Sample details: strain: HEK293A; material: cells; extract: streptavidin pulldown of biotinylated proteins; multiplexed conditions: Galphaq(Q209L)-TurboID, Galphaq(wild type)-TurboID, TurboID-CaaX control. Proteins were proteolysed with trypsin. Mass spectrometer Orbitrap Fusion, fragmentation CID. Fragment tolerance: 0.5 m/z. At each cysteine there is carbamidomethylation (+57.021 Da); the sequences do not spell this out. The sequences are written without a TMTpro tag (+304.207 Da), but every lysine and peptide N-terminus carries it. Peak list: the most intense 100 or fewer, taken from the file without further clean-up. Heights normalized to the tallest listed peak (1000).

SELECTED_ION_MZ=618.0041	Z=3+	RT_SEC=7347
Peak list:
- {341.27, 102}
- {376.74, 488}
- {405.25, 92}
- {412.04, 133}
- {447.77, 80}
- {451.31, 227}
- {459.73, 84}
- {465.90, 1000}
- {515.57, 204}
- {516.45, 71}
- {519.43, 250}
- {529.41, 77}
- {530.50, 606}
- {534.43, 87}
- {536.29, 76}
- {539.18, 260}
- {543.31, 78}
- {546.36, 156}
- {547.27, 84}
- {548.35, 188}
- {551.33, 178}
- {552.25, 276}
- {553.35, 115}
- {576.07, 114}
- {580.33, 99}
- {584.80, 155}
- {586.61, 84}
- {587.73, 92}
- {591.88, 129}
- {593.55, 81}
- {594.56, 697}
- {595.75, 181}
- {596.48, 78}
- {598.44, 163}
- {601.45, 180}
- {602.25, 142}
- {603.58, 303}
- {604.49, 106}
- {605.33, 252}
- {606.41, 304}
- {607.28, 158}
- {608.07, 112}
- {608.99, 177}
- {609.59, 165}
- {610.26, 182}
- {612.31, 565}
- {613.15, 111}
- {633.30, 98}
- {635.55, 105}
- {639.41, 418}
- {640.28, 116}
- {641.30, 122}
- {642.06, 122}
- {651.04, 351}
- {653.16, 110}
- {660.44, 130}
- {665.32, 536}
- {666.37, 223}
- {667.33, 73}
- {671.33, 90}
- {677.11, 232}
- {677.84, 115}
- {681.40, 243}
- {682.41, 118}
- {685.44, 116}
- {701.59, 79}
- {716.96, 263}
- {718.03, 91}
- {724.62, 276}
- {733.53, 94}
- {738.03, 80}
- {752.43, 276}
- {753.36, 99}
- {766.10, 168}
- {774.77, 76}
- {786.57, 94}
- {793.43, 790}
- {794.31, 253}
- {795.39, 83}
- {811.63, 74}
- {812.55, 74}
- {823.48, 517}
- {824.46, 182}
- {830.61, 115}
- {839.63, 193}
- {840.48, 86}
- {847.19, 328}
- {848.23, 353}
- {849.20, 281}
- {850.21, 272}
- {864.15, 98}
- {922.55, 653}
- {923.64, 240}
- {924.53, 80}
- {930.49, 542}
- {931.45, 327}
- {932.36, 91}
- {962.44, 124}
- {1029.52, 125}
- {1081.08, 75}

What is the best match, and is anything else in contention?
- ATGFAAVHQLFTER | 99%

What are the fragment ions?
mz,ion
405.25,y3+
465.90,y7++
515.57,y8++
530.50,b8++
534.43,b3+
552.25,y4+
553.35,y4+ iso1
586.61,y10++
594.56,b9++
612.31,prec-H2O+++
651.04,b10++
665.32,y5+
666.37,y5+ iso1
681.40,b4+
682.41,b4+ iso1
724.62,b11++
752.43,b5+
753.36,b5+ iso1
793.43,y6+
794.31,y6+ iso1
823.48,b6+
824.46,b6+ iso1
839.63,b13++
922.55,b7+
923.64,b7+ iso1
930.49,y7+
931.45,y7+ iso1
1029.52,y8+

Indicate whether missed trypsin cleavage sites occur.
No missed sites.

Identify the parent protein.
Bridge-like lipid transfer protein family member 1 (BLTP1, Q2LD37), residues 3757 to 3770.